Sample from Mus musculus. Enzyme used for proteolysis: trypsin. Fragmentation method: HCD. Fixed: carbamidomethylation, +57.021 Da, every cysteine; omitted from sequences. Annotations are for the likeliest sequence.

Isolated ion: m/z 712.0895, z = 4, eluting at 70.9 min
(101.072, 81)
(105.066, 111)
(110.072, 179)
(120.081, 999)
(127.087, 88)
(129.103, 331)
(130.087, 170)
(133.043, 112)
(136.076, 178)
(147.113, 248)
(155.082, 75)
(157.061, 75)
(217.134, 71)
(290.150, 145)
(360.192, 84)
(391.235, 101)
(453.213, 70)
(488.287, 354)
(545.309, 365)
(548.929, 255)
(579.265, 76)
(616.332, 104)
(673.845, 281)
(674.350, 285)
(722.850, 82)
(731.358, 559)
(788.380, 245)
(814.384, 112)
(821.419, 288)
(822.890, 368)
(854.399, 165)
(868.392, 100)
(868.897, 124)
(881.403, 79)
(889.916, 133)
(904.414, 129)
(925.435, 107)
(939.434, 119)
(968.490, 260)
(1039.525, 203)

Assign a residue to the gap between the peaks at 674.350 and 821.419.
The residue mass of phenylalanine (F) is 147.068, which matches the gap of 147.069.

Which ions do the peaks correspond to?
y_1 (147.113), y_3 (391.235), y_4 (488.287), y_5 (545.309), y_6 (674.350), y_7 (821.419), y_8 (968.490), y_9 (1039.525), b_11^2 (616.332), b_12^2 (673.845), b_13^2 (731.358), b_14^2 (788.380), b_15^2 (868.392), b_15^3 (579.265), b_17^2 (939.434), y_1-H2O (129.103), y_1-NH3 (130.087), b_13-NH3^2 (722.850), a_1 (101.072), internal GP-CO (127.087), internal GP (155.082), internal AAF (290.150), imm F (120.081), imm C(cam) (133.043), imm Y (136.076), b_15^2 M+1 (868.897)

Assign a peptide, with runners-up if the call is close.
QTRPYRLATGSDDNCAAFFEGPPFK
Est. probability: 99%

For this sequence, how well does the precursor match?
Compared with the calculated m/z (712.0895), the error amounts to 0.0 ppm.

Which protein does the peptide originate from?
WD repeat-containing protein 1 (Wdr1, O88342), residues 156 to 180.